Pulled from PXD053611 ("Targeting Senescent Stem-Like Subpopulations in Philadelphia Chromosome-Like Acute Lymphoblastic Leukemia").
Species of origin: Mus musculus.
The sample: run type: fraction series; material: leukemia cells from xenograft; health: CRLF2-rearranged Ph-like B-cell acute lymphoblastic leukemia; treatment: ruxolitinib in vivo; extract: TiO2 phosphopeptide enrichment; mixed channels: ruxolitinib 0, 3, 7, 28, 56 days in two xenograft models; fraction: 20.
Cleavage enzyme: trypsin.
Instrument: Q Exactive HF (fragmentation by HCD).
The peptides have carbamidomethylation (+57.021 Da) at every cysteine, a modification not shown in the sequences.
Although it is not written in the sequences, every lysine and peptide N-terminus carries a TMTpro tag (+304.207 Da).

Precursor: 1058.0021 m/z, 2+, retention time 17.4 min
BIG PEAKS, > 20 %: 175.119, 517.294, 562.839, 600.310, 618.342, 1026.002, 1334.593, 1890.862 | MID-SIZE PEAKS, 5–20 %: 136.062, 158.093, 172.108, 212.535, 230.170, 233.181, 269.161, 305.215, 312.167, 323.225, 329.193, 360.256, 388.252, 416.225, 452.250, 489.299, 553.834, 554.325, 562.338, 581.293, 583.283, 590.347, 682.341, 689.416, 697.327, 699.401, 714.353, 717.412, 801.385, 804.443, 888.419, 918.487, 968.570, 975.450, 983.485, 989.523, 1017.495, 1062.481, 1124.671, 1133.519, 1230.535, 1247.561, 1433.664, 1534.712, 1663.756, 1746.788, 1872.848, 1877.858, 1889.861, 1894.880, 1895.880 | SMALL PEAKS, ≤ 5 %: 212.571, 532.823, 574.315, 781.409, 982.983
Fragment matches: 175.12 [y1 +R] | 329.19 [y3 +PG] | 416.23 [y4 +S] | 600.31 [y6 +PS] | 714.35 [y7 +N] | 801.39 [y8 +S] | 888.42 [y9 +S] | 975.45 [y10 +S] | 1062.48 [y11 +S] | 1133.52 [y12 +A] | 1247.56 [y13 +N] | 1334.59 [y14 +S] | 1433.66 [y15 +V] | 1534.71 [y16 +T] | 1663.76 [y17 +E] | 452.25 [b1 +M(ox)] | 581.29 [b2 +E] | 682.34 [b3 +T] | 781.41 [b4 +V] | 158.09 [y1-NH3] | 312.17 [y3-NH3] | 583.28 [y6-NH3] | 697.33 [y7-NH3] | 1230.54 [y13-NH3] | 517.29 [b2-CH4SO] | 618.34 [b3-CH4SO] | 717.41 [b4-CH4SO] | 804.44 [b5-CH4SO] | 918.49 [b6-CH4SO] | 989.52 [b7-CH4SO] | 1026.00 [parent-CH4SO²⁺] | 305.22 [tag ion]
Call: M(ox)ETVSNASSSSNPSSPGR (99%)
Formula: C77[13C]7H140N24[15N]2O35S | Matched intensity: 51% | Cleavages seen: 15 of 17 | From protein: Sister chromatid cohesion protein PDS5 homolog B (Pds5b, Q4VA53) | Position in protein: 1152-1169